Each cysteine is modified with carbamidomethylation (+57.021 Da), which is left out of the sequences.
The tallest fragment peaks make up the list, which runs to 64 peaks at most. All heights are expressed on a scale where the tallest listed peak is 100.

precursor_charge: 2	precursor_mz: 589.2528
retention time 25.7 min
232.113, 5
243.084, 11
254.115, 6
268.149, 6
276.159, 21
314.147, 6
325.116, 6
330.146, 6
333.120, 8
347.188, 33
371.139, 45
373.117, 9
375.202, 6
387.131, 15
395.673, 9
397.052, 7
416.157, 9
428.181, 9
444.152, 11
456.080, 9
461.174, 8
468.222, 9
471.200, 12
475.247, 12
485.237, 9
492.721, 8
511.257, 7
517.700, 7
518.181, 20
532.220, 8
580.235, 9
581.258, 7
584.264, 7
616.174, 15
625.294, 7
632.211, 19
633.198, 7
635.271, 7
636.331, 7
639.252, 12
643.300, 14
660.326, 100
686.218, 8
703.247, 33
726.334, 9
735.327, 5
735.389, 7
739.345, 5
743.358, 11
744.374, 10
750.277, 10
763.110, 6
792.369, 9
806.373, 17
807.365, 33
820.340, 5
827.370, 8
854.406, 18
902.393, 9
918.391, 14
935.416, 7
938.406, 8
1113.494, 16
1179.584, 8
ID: [Gln->pyro-Glu]-QMQM[Oxidation]NAQAEK (99%)
Mods: cyclisation to pyroglutamate on the N-terminus and oxidation on M4; Share of listed intensity explained: 51%; Bonds covered: 7 of 9; Protein: Outer membrane protein assembly factor BamD (bamD, P0AC04); Organism: Escherichia coli; Order not shown by the fragments: Q1-M2, E9-K10
Ion assignments: b2 at 243.084, y2 at 276.159, int. M[Oxidation]NA at 333.120, y3 at 347.188, b3 at 371.139, y7-NH3++ at 395.673, y8++ at 468.222, y4 at 475.247, b4 at 518.181, b5 at 632.211, b6-CH4SO at 639.252, y6-NH3 at 643.300, y6 at 660.326, b6-NH3 at 686.218, b6 at 703.247, y7 at 807.365, y8-NH3 at 918.391, y8 at 935.416

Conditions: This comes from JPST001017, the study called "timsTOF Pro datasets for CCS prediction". The biological material was derived from Escherichia coli. Sample details: run type: fraction series; extract: tryptic digest, SCX StageTip fractionation; fraction: SCX fraction 2. Enzymatic digestion was performed using trypsin. The mass spectrometer was timsTOF Pro.